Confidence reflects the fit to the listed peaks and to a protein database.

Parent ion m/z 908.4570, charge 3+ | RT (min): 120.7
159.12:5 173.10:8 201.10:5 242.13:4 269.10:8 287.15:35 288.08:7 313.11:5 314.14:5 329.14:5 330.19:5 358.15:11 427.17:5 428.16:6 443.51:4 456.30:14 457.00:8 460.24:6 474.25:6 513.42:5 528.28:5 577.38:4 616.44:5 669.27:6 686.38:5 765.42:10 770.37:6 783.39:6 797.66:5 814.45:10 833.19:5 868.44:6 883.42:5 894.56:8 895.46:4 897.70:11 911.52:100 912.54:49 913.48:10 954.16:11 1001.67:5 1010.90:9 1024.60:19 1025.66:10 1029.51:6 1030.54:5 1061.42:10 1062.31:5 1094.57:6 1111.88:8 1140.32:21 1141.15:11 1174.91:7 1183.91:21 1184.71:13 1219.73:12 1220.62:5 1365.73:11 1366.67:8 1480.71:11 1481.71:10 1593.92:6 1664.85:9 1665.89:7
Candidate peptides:
1. DGNASGTTLLEALDC[Nethylmaleimide]ILPPTRPTDK - confident, 99%
Modified residues: N-ethylmaleimide on C15; Chemical formula: C116H191N31O42S; Calculated mass: 2722.3484 Da; Mass error: +0.3 ppm; Matched intensity: 72%; Bonds covered: 18 of 24; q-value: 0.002
Peak annotations:
b2: 173.10
b3-H2O: 269.10
b3: 287.15
a4: 330.19
b4: 358.15
b5-H2O: 427.17
b5-NH3: 428.16
y8^2: 456.30
y4: 460.24
a6: 474.25
y5: 616.44
b8-H2O: 686.38
y13^2: 797.66
y7: 814.45
y14^2: 833.19
y8-NH3: 894.56
y8-NH3 M+1: 895.46
y15^2: 897.70
y8: 911.52
y8 M+1: 912.54
y16^2: 954.16
y17-H2O^2: 1001.67
y17^2: 1010.90
y9: 1024.60
y9 M+1: 1025.66
y18^2: 1061.42
y19^2: 1111.88
y20^2: 1140.32
y21^2: 1183.91
y11: 1365.73
y11 M+1: 1366.67
y12: 1480.71
y12 M+1: 1481.71
y13: 1593.92
y14: 1664.85
y14 M+1: 1665.89

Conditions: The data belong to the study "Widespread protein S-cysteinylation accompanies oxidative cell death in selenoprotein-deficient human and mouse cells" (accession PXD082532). Species in the dataset: Homo sapiens and Mus musculus. The study asks whether disrupting selenocysteine metabolism upstream of GPX4 drives oxidative cell death, measuring protein S-cysteinylation. PSTK-knockout human HT-1080 cells and Txnrd1-knockout mouse Pfa1 cells were treated with or without buthionine sulfoximine to deplete glutathione, in the presence of liproxstatin-1, and cysteinylated, NEM-capped and unmodified cysteines were quantified in the same run. Digestion enzyme: trypsin. For these measurements the instrument was Orbitrap Fusion Lumos and fragmentation was done by HCD. Expect fragment mass errors of up to 0.5 m/z.